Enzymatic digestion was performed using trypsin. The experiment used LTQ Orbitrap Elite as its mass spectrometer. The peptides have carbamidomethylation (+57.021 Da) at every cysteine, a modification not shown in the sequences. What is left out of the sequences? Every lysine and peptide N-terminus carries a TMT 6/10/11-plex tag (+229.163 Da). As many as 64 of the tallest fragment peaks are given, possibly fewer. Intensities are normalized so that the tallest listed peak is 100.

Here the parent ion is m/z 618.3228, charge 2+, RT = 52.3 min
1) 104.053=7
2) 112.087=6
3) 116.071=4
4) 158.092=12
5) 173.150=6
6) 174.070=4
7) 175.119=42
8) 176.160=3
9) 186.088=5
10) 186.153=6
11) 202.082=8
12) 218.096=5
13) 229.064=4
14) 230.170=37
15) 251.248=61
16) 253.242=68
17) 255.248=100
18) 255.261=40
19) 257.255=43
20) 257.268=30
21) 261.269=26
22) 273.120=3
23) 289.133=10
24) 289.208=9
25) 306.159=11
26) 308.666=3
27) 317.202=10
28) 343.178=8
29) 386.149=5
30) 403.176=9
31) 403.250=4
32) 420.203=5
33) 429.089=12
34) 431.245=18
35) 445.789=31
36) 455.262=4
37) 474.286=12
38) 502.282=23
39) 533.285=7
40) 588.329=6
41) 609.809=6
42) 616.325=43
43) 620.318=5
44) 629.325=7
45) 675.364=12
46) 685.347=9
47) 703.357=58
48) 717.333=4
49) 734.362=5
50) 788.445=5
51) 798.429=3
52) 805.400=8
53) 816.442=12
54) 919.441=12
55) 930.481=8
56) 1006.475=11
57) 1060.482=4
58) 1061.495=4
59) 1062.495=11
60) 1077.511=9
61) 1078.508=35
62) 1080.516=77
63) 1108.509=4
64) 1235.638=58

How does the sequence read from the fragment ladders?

Precursor neutral mass is 1234.631 Da (m/z 618.3228, charge state 2+).

The y-ion series, read from the C-terminus, with a start of 19.018 (water plus a proton):
y1 175.119: +156.101 = R
y2 306.159: +131.040 = M
y3 420.203: +114.044 = N
y4 533.285: +113.082 = L/I
y5 620.318: +87.033 = S
y6 734.362: +114.044 = N
y7 805.400: +71.038 = A
y8 919.441: +114.041 = N
Final y -> MH+: 316.20 = S with the terminal +229.16

b series (read from the N-terminus; start 1.007, a proton):
b1 317.202: +316.195 = S with the terminal +229.16
b2 431.245: +114.043 = N
b3 502.282: +71.037 = A
b4 616.325: +114.043 = N
b5 703.357: +87.032 = S
b6 816.442: +113.085 = L/I
b7 930.481: +114.039 = N
Step from the final b ion to the whole peptide (MH+ - H2O): 287.15 = a gap, perhaps M + R, or T + W

SNANSLNMR, calculated mass 1234.629 Da, is the peptide that was matched. The ladders do not distinguish L from I.

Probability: 0.99
Peak identities: 1235.64 -> precursor; 703.36 -> b5; 616.33 -> b4; 175.12 -> y1; 230.17 -> whole tag; 502.28 -> b3; 431.25 -> b2; 158.09 -> y1-NH3; 675.36 -> a5; 474.29 -> a3; 919.44 -> y8; 816.44 -> b6; 306.16 -> y2; 289.13 -> y2-NH3; 317.20 -> b1; 403.18 -> y3-NH3; 289.21 -> a1; 685.35 -> b5-H2O; 930.48 -> b7; 805.40 -> y7; 104.05 -> Imm-M; 533.29 -> y4; 112.09 -> Imm-R-NH3; 609.81 -> precursor-NH3 2+; 588.33 -> a4; 420.20 -> y3; 620.32 -> y5; 734.36 -> y6; 788.45 -> a6; 403.25 -> a2; 717.33 -> y6-NH3; 798.43 -> b6-H2O; 273.12 -> internal ANS